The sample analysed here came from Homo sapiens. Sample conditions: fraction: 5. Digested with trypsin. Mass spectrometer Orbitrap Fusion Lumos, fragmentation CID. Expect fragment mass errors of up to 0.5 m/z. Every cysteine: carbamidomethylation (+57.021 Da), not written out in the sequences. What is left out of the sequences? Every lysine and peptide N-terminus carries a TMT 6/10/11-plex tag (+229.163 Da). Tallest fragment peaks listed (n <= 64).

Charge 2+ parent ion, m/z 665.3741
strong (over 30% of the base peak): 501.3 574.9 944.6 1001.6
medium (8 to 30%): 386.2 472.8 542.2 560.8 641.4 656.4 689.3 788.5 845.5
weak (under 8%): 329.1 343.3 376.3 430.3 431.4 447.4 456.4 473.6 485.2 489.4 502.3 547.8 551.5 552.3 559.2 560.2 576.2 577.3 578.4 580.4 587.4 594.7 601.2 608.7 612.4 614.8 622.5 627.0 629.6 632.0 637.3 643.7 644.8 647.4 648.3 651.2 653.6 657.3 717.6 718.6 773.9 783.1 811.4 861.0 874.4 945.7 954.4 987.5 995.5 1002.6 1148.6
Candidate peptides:
1. LIGQFGVGFY - 0.95
Modified residues: only the fixed ones
Chemical formula: C63[13C]4H97N12[15N]O15
Theoretical neutral mass: 1328.7332 Da
Precursor mass error: +0.4 ppm
Share of listed intensity explained: 43%
Bonds covered: 8 of 9
Order not fixed by the main ion series: G3-Q4
Ion assignments: 329.1 (y2), 343.3 (b1), 386.2 (y3), 456.4 (b2), 485.2 (y4), 542.2 (y5), 641.4 (b4), 656.4 (prec-H2O++), 689.3 (y6), 788.5 (b5), 845.5 (b6), 874.4 (y8), 944.6 (b7), 945.7 (b7 isotope), 987.5 (y9), 1001.6 (b8), 1002.6 (b8 isotope), 1148.6 (b9)